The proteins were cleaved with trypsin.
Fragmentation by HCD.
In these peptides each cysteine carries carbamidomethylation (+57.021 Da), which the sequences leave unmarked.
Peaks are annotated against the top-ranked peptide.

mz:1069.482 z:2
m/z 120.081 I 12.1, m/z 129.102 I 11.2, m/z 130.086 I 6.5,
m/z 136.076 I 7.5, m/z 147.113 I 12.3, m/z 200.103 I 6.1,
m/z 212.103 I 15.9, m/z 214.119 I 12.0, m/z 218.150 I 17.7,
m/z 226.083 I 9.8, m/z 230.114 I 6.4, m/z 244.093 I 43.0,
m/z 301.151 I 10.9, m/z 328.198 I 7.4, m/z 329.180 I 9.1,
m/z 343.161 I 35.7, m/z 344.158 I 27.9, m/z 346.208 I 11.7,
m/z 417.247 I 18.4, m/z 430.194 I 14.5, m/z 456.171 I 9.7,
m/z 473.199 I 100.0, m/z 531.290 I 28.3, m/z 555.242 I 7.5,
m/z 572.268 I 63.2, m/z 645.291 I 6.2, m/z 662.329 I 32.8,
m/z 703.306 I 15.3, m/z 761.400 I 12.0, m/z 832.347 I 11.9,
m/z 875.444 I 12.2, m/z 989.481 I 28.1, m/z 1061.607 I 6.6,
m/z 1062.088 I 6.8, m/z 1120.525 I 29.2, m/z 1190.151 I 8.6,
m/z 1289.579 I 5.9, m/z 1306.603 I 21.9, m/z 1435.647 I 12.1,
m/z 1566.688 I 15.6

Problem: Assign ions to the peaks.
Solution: y1 +K 147.113 | y2 +A 218.150 | y3 +Q 346.208 | y4 +A 417.247 | y5 +N 531.290 | y6 +M 662.329 | y7 +V 761.400 | y8 +N 875.444 | y9 +N 989.481 | y10 +M 1120.525 | y11 +W 1306.603 | y12 +E 1435.647 | y13 +M 1566.688 | b2 +[Carbamyl]-SV 230.114 | b3 +N 344.158 | b4 +E 473.199 | b5 +V 572.268 | b6 +M 703.306 | b7 +E 832.347 | y1-18 129.102 | y1-17 130.086 | y3-18 328.198 | y3-17 329.180 | y11-17 1289.579 | b2-18 212.103 | b4-17 456.171 | b5-17 555.242 | AQ internal 200.103 | VN internal 214.119 | NE-18 internal 226.083 | NE internal 244.093 | VNE internal 343.161

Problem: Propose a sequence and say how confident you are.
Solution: [Carbamyl]-SVNEVMEWMNNVMNAQAK
Probability correct: 0.99
Other contenders: none in contention